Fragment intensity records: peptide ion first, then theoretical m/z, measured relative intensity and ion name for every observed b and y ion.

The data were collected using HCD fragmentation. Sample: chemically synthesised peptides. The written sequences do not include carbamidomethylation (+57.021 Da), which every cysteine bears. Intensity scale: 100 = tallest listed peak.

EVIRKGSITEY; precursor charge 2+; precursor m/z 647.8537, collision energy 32
182.081 -- 100 y1, 229.118 -- 26 b2, 412.171 -- 10 y3, 492.795 -- 8 b9++
498.303 -- 16 b4, 557.317 -- 36 b10++, 612.288 -- 7 y5, 770.452 -- 20 b7
883.536 -- 45 b8, 953.505 -- 8 y8, 1066.589 -- 15 y9, 1113.626 -- 15 b10

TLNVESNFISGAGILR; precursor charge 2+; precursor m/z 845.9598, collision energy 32
175.119 -- 27 y1, 215.139 -- 45 b2, 288.203 -- 10 y2, 329.182 -- 72 b3
428.250 -- 20 b4, 458.309 -- 17 y4, 586.367 -- 29 y6, 632.338 -- 12 y12++
673.399 -- 83 y7, 786.483 -- 52 y8, 905.436 -- 9 b8, 933.552 -- 40 y9
1047.595 -- 34 y10, 1134.627 -- 84 y11, 1263.669 -- 100 y12, 1362.738 -- 23 y13
1476.781 -- 21 y14

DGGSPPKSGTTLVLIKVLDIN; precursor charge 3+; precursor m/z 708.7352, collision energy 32
133.061 -- 100 y1, 230.077 -- 9 b3, 246.145 -- 16 y2, 317.109 -- 17 b4
493.233 -- 8 b11++, 549.775 -- 16 b12++, 599.309 -- 23 b13++, 655.851 -- 14 b14++
701.419 -- 16 y6, 814.503 -- 25 y7, 825.975 -- 27 b17++, 882.517 -- 7 b18++
927.587 -- 16 y8, 940.030 -- 31 b19++, 985.458 -- 20 b11, 1098.543 -- 18 b12
1197.611 -- 13 b13, 1310.695 -- 8 b14, 1423.779 -- 7 b15

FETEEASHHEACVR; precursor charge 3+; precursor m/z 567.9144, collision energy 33
175.119 -- 15 y1, 274.187 -- 1 y2, 277.118 -- 33 b2, 378.166 -- 3 b3
386.182 -- 9 y6++, 434.218 -- 3 y3, 454.711 -- 14 y7++, 498.227 -- 13 y8++
505.255 -- 14 y4, 507.209 -- 4 b4, 533.746 -- 19 y9++, 598.267 -- 25 y10++
634.298 -- 20 y5, 662.789 -- 18 y11++, 713.312 -- 100 y12++, 771.357 -- 31 y6
777.834 -- 23 y13++, 908.416 -- 8 y7, 995.448 -- 6 y8, 1066.485 -- 2 y9
1195.527 -- 2 y10